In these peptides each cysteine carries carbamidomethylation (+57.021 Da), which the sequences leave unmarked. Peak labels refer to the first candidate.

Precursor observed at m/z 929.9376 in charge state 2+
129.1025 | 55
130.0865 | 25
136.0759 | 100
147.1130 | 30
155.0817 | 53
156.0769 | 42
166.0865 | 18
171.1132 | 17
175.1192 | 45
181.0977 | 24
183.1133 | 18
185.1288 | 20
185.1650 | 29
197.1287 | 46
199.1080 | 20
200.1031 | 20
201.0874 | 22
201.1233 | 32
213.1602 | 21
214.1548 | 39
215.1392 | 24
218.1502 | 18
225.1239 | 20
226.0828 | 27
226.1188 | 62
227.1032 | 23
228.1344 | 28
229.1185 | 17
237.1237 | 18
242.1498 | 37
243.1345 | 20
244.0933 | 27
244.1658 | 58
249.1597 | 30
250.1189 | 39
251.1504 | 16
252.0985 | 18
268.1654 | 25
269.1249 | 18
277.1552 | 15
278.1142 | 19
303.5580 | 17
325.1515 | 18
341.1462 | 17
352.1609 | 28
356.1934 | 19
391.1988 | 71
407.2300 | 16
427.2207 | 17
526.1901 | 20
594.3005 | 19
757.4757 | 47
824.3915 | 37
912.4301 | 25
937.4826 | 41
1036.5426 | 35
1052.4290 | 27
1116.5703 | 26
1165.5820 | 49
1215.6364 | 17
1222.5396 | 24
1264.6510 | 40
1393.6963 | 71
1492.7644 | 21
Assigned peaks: {"y_4": 391.1988, "b_3": 352.1609, "b_9": 1052.4290, "b_11": 1222.5396, "y_2": 237.1237, "y_1": 166.0865}
Plausible peptides: {"HDVNEDNIDVAFVPGAF": "likely"}
Neutral mass: 1857.861 Da

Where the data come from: Organism: Staphylococcus aureus. The sample: strain: SA191REV (sequence type 239); material: cells; medium: LB. Peptides were generated by digestion with trypsin. The spectra were recorded on Q Exactive HF.